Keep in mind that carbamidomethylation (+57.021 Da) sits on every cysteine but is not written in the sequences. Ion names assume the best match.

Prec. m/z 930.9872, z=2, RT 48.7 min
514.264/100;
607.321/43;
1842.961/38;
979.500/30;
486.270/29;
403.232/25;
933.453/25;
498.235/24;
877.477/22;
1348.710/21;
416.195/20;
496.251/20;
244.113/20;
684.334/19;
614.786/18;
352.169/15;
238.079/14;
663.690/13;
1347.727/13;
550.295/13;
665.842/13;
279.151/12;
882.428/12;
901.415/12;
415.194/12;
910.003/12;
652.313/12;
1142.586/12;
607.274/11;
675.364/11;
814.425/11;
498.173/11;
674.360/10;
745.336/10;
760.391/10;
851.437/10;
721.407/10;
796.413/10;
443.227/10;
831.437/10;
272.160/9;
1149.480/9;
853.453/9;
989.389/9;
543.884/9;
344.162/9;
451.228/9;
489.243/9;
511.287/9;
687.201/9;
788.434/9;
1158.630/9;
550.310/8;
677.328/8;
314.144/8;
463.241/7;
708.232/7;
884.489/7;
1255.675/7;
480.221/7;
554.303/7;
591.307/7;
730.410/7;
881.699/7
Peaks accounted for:
y3	403.23
y4	550.30
y5	607.32
y7	851.44
y8	979.50
y12	1347.73
y12 2+	674.36
b3	272.16
b5	443.23
b6	514.26
y12-NH3 2+	665.84
b6-H2O	496.25
a6	486.27
AGNA internal	314.14
Best hit: VTAGNAPTAVQMLGFDIR (confidence 90%)
PTMs: none
Theoretical neutral mass: 1859.9564 Da
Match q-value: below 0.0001
Protein: Probable sugar-binding periplasmic protein (BruAb2_0537, O06875)
Organism: Brucella abortus
Neutral mass: 1859.960 Da
Order taken from the database: V1-A3, G4-N5, P7-V10, M12-L13, D16-R18

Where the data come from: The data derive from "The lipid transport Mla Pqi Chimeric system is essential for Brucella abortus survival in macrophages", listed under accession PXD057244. Species: Brucella abortus. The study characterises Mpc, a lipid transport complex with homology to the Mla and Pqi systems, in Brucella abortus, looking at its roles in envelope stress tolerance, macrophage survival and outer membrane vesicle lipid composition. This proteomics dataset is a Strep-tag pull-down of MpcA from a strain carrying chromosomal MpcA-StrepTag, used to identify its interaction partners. Conditions of this sample: material: cell lysate; extract: Strep-tag affinity pull-down of MpcA (MagStrep XT beads). Cleavage enzyme: trypsin. MS instrument: timsTOF Pro.